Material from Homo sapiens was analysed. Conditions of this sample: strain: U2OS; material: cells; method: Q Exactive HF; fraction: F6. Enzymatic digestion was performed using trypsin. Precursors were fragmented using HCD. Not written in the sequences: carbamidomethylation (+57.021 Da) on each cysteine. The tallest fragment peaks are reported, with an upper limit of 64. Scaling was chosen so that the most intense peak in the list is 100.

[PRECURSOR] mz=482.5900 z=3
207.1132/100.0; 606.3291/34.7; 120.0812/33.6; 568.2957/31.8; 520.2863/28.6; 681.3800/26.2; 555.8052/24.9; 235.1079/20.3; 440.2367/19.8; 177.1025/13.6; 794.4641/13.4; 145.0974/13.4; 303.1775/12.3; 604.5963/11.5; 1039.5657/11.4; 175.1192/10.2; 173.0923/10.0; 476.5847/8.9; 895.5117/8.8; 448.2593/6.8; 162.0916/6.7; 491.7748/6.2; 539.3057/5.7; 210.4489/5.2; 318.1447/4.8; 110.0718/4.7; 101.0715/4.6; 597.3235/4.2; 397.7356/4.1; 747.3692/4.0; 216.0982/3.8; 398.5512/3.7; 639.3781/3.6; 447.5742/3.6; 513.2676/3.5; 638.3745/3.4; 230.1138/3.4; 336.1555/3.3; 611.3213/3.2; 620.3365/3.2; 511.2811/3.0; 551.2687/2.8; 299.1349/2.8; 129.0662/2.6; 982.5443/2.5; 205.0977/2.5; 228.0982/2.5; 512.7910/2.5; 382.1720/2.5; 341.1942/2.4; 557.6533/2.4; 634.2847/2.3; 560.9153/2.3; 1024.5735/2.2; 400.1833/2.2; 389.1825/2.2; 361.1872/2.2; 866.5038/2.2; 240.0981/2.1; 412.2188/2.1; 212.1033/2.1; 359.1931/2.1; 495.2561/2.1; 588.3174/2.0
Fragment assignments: 175.1192 -> y1 +R | 303.1775 -> y2 +Q | 440.2367 -> y3 +H | 568.2957 -> y4 +Q | 681.3800 -> y5 +I | 341.1942 -> y5 2+ | 794.4641 -> y6 +L | 397.7356 -> y6 2+ | 895.5117 -> y7 +T | 448.2593 -> y7 2+ | 982.5443 -> y8 +S | 491.7748 -> y8 2+ | 1039.5657 -> y9 +G | 520.2863 -> y9 2+ | 555.8052 -> y10 2+ +A | 606.3291 -> y11 2+ +T | 235.1079 -> b2 +SF | 336.1555 -> b3 +T | 551.2687 -> y4-NH3 | 511.2811 -> y9-H2O 2+ | 597.3235 -> y11-H2O 2+ | 318.1447 -> b3-H2O | 389.1825 -> b4-H2O | 634.2847 -> b7-H2O | 747.3692 -> b8-H2O | 207.1132 -> a2 | 476.5847 -> parent-H2O 3+ | 129.0662 -> int AG | 145.0974 -> int TA-CO | 173.0923 -> int TA | 212.1033 -> int TAG-H2O | 216.0982 -> int AGS | 230.1138 -> int TAG | 359.1931 -> int GSTL | 101.0715 -> immonium Q | 110.0718 -> immonium H | 120.0812 -> immonium F
Possible peptides:
#1 SFTAGSTLIQHQR - near certain
PTMs: none
Elemental formula: C62H100N20O20
Calculated monoisotopic mass: 1444.7423 Da
Error: +4.1 ppm
Share of listed intensity explained: 83%
Precursor neutral mass: 1444.748 Da
Order not shown by the fragments: S1-F2